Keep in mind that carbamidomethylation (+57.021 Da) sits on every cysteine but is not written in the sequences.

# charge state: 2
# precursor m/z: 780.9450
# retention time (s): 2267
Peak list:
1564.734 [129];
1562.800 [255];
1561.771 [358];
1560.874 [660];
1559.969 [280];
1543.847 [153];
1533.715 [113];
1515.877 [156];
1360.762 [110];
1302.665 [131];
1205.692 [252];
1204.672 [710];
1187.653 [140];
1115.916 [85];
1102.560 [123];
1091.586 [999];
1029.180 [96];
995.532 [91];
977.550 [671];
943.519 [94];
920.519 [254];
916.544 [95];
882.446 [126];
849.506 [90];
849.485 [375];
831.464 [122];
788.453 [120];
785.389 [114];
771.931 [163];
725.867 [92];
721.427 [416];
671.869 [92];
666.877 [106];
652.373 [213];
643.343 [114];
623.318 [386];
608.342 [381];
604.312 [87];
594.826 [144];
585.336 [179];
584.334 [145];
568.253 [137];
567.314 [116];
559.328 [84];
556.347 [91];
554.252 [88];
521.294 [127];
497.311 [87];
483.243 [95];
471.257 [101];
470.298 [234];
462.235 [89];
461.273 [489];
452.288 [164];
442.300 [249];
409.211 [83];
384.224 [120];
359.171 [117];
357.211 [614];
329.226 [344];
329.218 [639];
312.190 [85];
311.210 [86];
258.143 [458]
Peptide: SLGVLNGAQLFSLNK (very strong)
Calculated monoisotopic mass: 1559.8671 Da
Error: +5.3 ppm
Cleavages seen: 11 of 14
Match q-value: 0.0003
Precursor neutral mass: 1559.875 Da
Cleavage: one end was not made by the enzyme
Fragment annotation: b3 = 258.143, a4 = 329.218, b4 = 357.211, internal GVLN = 384.224, b5-H2O = 452.288, y4 = 461.273, internal FSLN = 462.235, b5 = 470.298, b6-NH3 = 567.314, y5 = 608.342, y12^2+ = 652.373, y6 = 721.427, prec-H2O^2+ = 771.931, y7 = 849.485, y8 = 920.519, y9 = 977.550, y10 = 1091.586, b12 = 1187.653, y11 = 1204.672, y13 = 1360.762, prec = 1560.874

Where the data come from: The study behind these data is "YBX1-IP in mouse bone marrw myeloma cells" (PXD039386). Organism(s): Mus musculus. Proteins interacting with YBX1 were immunoprecipitated from total lysate of mouse bone marrow myeloma cells using a YBX1 antibody and identified by mass spectrometry. Sample conditions: material: bone marrow myeloma cells; treatment: immunoprecipitation with anti-YBX1 antibody; extract: YBX1 immunoprecipitate, in-gel trypsin digest. The protease here was trypsin. Data were collected with CID fragmentation on Q Exactive HF.